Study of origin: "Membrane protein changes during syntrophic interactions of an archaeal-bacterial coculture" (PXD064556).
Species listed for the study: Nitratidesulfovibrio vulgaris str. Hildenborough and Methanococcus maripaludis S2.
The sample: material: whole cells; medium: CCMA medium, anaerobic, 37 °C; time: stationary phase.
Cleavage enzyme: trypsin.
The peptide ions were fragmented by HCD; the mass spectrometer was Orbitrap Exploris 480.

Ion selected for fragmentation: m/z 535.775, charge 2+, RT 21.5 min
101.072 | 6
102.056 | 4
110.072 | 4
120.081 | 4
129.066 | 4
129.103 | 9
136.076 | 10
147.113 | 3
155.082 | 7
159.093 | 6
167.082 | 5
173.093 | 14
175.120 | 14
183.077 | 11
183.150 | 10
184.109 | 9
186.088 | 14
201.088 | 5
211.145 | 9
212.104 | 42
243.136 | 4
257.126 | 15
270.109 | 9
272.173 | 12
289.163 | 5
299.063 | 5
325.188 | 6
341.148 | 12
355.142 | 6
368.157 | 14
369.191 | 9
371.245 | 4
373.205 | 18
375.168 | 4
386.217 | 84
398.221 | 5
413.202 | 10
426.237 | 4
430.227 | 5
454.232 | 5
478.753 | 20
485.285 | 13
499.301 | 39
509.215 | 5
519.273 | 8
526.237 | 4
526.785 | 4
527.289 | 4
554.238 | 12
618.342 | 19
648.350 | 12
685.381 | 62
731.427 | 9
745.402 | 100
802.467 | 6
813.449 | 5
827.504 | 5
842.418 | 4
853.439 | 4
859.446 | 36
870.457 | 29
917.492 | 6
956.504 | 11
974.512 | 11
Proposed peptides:
#1 EAGQWLPNR: very strong, 99%
Chemical formula: C47H71N15O14
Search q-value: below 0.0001
Source protein: 1,4-alpha-glucan branching enzyme GlgB (glgB, Q729V5)
Annotation: imm(Q) 101.072, a1+ 102.056, imm(W) 159.093, a2+ 173.093, y1+ 175.120, b2-H2O+ 183.077, b2+ 201.088, int(AGQ) 257.126, y2+ 289.163, b4-H2O+ 368.157, y3-NH3+ 369.191, y3+ 386.217, y4+ 499.301, b5-H2O+ 554.238, y5+ 685.381, y7-NH3+ 853.439, y7+ 870.457
Looks chimeric with: LPNPYNVPR (2+), giving b2+ 211.145, y2+ 272.173, b3+ 325.188, y3+ 371.245, y4+ 485.285, y5+ 648.350, y6+ 745.402, y7+ 859.446, y8+ 956.504